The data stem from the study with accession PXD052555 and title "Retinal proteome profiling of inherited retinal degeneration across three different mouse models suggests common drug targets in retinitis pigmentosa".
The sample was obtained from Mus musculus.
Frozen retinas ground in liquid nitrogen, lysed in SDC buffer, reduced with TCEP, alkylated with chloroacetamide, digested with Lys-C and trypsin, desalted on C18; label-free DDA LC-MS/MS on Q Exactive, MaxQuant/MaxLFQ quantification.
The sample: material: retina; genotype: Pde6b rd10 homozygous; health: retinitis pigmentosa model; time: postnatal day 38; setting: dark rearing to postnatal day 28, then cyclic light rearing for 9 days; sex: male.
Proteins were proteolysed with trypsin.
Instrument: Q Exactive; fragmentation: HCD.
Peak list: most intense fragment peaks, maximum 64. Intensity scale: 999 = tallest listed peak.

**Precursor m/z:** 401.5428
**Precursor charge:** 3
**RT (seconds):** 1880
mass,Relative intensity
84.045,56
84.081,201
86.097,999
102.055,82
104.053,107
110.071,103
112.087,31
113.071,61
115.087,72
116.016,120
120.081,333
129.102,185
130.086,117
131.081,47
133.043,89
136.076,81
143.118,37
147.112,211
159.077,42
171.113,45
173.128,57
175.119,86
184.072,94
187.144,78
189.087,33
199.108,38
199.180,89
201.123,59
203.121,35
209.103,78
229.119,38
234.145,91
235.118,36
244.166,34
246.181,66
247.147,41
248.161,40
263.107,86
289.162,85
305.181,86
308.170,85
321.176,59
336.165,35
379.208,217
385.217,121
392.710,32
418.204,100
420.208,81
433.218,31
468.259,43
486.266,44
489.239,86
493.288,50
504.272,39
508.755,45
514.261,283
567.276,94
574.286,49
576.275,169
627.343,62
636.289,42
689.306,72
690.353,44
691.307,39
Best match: RLDELSAENR, very high
Modified residues: none | Molecular formula: C48H83N17O19 | Calculated monoisotopic mass: 1201.6051 Da | Bond coverage: 7 of 9 | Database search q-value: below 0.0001 | Protein match: IQ motif and SEC7 domain-containing protein 3 (Iqsec3, Q3TES0) | Location: 42-51 | Taxon: Mus musculus | Order taken from the database: R1-D3
Fragment assignments:
mz,ion
84.05,imm E-H2O
86.10,imm L/I
102.06,imm E
112.09,imm R-NH3
175.12,y1
289.16,y2
385.22,b3
418.20,y3
486.27,a4
489.24,y4
514.26,b4
576.28,y5
627.34,b5
Probable second peptide in the scan: AHVAPC[+57.0215]FDASK (3+), giving y1 147.11, b2 209.10, y2 234.15, y3 305.18, b3 308.17, b4 379.21, y4 420.21, y5 567.28, b6 636.29